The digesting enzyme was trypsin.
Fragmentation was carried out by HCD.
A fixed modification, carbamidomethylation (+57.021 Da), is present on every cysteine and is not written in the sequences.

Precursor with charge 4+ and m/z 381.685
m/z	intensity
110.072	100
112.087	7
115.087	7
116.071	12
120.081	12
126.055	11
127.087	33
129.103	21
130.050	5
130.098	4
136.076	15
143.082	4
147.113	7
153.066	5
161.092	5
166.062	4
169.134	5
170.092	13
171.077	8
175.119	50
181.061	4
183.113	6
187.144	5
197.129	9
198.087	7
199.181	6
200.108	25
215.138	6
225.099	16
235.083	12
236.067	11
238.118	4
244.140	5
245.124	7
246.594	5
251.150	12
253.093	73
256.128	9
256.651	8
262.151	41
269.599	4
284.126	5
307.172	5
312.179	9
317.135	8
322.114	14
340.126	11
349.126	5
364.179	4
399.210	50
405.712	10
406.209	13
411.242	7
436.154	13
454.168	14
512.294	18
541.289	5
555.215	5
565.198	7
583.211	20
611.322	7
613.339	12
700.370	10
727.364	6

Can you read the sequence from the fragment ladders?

The 4+ precursor at m/z 381.685 corresponds to a neutral mass of 1522.711 Da.

Stepping through the y ions from the C-terminus, beginning from water plus a proton (19.018):
y1 175.119: +156.101 = R
y2 262.151: +87.032 = S
y3 399.210: +137.059 = H
y4 512.294: +113.084 = L/I
y5 613.339: +101.045 = T
y6 700.370: +87.031 = S
Delta mass, final y ion to intact peptide (MH+): 823.35 = a gap, not read here

b series read N-terminus first; origin at a proton (1.007):
b2 253.093: +252.086 = a gap, perhaps D + H
b3 340.126: +87.033 = S
b4 454.168: +114.042 = N
b5 583.211: +129.043 = E

Across the two ladders, b 583.211 to the complement of y 700.370: 241.14 = a gap, perhaps L/I + Q

The steps fix [252.086]SNE[241.14]STLHSR, where a mass stands for residues that they leave open. Leu and Ile weigh the same, so both are written L.

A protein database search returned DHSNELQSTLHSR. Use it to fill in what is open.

The gap of 252.086 is DH, calculated 252.086.
The gap of 241.14 is LQ, calculated 241.143.
Peptide mass: 1522.712 Da (calculated).

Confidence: 99%
Assignments:
imm(H) 110.07
b2 253.09
y1 175.12
y3 399.21
y2 262.15
y3++ 200.11
b5 583.21
y4 512.29
a2 225.10
b3-H2O 322.11
b4 454.17
b4-H2O 436.15
y7-NH3++ 406.21
internal LH 251.15
y5 613.34
b2-H2O 235.08
b3 340.13
y7-H2O++ 405.71
y6 700.37
internal TL-H2O 197.13
y4++ 256.65
imm(R-NH3) 112.09
y2-NH3 245.12
b5-H2O 565.20
internal TL 215.14
y5++ 307.17
internal TL-CO 187.14
y2-H2O 244.14
a5 555.22